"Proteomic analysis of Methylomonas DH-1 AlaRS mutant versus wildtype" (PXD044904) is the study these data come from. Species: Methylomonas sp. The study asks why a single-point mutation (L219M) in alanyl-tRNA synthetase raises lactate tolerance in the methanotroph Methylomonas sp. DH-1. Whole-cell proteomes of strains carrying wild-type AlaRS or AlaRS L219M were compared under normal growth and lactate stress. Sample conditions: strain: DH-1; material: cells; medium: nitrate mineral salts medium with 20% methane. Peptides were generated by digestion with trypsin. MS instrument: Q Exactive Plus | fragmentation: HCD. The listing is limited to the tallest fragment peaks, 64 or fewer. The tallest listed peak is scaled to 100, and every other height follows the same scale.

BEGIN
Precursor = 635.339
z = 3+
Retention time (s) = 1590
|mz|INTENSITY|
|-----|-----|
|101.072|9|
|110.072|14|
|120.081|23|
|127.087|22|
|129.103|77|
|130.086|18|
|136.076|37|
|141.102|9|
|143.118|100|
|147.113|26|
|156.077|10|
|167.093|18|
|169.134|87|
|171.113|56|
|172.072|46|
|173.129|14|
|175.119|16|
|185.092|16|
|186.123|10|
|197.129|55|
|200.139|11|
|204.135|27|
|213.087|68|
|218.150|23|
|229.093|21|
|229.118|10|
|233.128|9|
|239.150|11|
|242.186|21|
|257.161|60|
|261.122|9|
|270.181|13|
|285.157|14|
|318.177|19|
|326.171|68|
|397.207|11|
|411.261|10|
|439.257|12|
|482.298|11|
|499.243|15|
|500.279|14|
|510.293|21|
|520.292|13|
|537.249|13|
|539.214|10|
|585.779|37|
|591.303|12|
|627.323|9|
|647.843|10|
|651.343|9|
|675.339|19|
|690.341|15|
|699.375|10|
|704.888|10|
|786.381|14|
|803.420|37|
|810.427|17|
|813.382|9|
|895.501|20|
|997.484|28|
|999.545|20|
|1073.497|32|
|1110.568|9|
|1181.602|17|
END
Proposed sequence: GGGIPDLIAIH(cam)QNASGQAK, 0.75
Ion assignments: 101.072 imm. Q; 110.072 imm. H; 129.103 y1-H2O; 130.086 y1-NH3; 147.113 y1; 172.072 b3; 200.139 y2-H2O; 218.150 y2; 257.161 a4; 285.157 b4; 499.243 y9²⁺; 591.303 y11²⁺; 647.843 y12²⁺; 675.339 y7; 786.381 y8-NH3; 810.427 y15²⁺; 997.484 y9; 1110.568 y10; 1181.602 y11